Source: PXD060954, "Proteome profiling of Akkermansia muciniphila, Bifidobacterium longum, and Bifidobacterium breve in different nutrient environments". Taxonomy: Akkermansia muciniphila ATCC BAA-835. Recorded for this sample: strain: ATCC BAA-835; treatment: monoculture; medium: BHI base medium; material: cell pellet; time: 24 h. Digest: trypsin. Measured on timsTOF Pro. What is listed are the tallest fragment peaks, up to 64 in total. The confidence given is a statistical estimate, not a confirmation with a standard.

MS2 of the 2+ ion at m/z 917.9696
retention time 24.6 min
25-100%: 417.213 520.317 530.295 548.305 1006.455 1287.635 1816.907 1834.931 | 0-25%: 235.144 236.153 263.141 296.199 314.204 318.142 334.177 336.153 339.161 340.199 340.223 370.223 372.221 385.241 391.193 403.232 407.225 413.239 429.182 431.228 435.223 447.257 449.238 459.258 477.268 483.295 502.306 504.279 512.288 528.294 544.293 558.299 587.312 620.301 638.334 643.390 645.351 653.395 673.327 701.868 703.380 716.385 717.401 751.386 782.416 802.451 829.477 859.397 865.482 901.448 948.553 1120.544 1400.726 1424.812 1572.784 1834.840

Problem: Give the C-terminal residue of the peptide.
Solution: Lysine [K].

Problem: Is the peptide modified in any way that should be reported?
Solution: No modification to report.

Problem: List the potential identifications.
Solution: VYATLPAIFGEDWPQK (confidence 99%)

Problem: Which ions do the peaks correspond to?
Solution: 235.14 (a(2)) | 263.14 (b(2)) | 318.14 (int(YAT-H2O)) | 334.18 (b(3)) | 336.15 (int(YAT)) | 372.22 (y(3)) | 407.23 (a(4)) | 417.21 (b(4)-H2O) | 435.22 (b(4)) | 449.24 (int(YATL)) | 530.30 (b(5)-H2O) | 548.31 (b(5)) | 558.30 (y(4)) | 645.35 (b(6)) | 673.33 (y(5)) | 716.39 (b(7)) | 751.39 (y(13) 2+) | 829.48 (b(8)) | 859.40 (y(7)) | 1006.46 (y(8)) | 1287.64 (y(11)) | 1400.73 (y(12)) | 1572.78 (y(14)) | 1834.93 (parent)

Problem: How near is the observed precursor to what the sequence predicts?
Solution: The calculated m/z equals 917.9723; accordingly, the error equals -3.0 ppm.

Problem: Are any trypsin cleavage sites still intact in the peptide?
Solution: No, none.

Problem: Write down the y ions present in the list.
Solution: y3, y4, y5, y7, y8, y11, y12, y13 and y14.